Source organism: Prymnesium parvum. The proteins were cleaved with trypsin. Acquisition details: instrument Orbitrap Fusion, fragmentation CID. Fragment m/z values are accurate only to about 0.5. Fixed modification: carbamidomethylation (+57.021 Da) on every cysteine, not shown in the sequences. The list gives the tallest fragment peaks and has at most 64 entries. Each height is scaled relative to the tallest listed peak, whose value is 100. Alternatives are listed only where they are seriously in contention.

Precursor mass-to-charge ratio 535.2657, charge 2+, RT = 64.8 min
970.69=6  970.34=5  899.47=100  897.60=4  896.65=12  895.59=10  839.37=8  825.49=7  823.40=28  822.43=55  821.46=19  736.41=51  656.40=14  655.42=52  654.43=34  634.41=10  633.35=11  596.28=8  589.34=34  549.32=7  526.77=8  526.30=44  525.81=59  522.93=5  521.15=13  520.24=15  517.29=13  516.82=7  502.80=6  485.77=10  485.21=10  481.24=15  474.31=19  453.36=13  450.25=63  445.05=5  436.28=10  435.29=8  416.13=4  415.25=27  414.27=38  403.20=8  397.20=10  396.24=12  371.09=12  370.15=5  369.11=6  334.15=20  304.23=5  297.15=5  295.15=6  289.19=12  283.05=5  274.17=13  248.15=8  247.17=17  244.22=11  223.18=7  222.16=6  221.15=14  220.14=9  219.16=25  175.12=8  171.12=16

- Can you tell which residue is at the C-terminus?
  Arginine (R).

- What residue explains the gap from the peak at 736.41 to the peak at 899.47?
  The distance between the peaks is 163.06, which fits the residue mass of tyrosine (Y), 163.06.

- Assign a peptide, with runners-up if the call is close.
  VAYFDAEVR
Confidence: 0.99
Lower-ranked matches: n/a

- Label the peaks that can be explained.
  175.12: y(1) | 274.17: y(2) | 403.20: y(3) | 474.31: y(4) | 589.34: y(5) | 295.15: y(5)^2 | 736.41: y(6) | 899.47: y(7) | 450.25: y(7)^2 | 970.34: y(8) | 485.77: y(8)^2 | 171.12: b(2) | 334.15: b(3) | 481.24: b(4) | 596.28: b(5) | 895.59: b(8) | 525.81: precursor-H2O^2

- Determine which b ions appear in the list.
  b2, b3, b4, b5 and b8.

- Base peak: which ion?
  m/z 899.47 is y(7): the last 7 residues (YFDAEVR), charge 1+.